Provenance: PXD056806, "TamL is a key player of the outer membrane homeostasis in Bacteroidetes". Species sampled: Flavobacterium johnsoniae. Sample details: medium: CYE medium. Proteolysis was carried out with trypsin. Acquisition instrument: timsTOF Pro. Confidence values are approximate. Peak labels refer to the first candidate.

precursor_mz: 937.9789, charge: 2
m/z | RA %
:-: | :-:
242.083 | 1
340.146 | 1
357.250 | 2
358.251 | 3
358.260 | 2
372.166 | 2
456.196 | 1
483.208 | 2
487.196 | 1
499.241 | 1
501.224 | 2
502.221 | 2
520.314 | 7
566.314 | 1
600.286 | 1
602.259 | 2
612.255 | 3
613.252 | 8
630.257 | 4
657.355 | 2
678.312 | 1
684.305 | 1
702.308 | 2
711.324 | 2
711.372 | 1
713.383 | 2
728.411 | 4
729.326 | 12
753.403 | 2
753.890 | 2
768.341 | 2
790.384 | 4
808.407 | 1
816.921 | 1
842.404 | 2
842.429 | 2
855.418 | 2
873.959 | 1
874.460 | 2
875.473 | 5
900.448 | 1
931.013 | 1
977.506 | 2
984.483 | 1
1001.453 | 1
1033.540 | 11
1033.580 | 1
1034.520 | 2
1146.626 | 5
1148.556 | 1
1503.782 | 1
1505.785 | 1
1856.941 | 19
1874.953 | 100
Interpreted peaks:
357.250,y3 +PIK
520.314,y4 +Y
728.411,y6 +AH
875.473,y7 +F
1033.540,y9 +GT
1146.626,y10 +L
1503.782,y13 +EEV
816.921,y14^2 +E
501.224,b4
630.257,b5 +E
729.326,b6 +V
842.404,b7 +L
711.372,y6-17
808.407,y14-17^2
483.208,b4-18
612.255,b5-18
711.324,b6-18
1874.953,parent
372.166,int. AHY
Candidate peptides:
  EIEEEVLGTFAHYPIK (confidence 70%)
  EIEEEVLGTFAHYPLK (confidence 25%)
Leucine and isoleucine cannot be told apart here.
Precursor neutral mass: 1873.943 Da